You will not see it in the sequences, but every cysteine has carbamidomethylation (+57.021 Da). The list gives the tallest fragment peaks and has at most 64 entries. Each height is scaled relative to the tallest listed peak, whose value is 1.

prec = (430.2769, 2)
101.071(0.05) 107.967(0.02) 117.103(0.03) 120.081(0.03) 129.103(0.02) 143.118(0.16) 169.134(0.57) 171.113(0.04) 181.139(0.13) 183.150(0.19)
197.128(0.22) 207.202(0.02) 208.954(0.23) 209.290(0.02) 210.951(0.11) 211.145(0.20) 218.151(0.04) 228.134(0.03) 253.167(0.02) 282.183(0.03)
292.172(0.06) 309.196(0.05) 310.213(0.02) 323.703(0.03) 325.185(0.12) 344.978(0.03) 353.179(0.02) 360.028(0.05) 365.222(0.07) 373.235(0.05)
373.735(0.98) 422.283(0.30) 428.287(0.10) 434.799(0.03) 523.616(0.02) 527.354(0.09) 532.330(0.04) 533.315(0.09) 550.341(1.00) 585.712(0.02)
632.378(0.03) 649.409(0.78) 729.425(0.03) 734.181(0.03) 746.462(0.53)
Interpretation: LPVQLQR(+6.02)
Match confidence: low, 50%
Not ruled out: IPVQLQR(+6.02) - low, 50%
Annotated peaks for the first candidate:
- y(1), 181.14
- y(2), 309.20
- y(3), 422.28
- y(4), 550.34
- y(5), 649.41
- y(6), 746.46
- y(6)^2, 373.74
- b(2), 211.15
- b(3), 310.21
- y(2)-NH3, 292.17
- y(4)-H2O, 532.33
- y(4)-NH3, 533.32
- y(5)-NH3, 632.38
- y(6)-NH3^2, 365.22
- a(2), 183.15
- PV-CO internal, 169.13
- PV internal, 197.13
- VQ internal, 228.13
- PVQ internal, 325.19
- imm Q, 101.07

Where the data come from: Taxonomy: Homo sapiens. Experimental condition: strain: MKN-45; material: cells; health: stomach cancer; fraction: fraction 7. The proteins underwent trypsin digestion. Spectra from Q Exactive, fragmentation method HCD.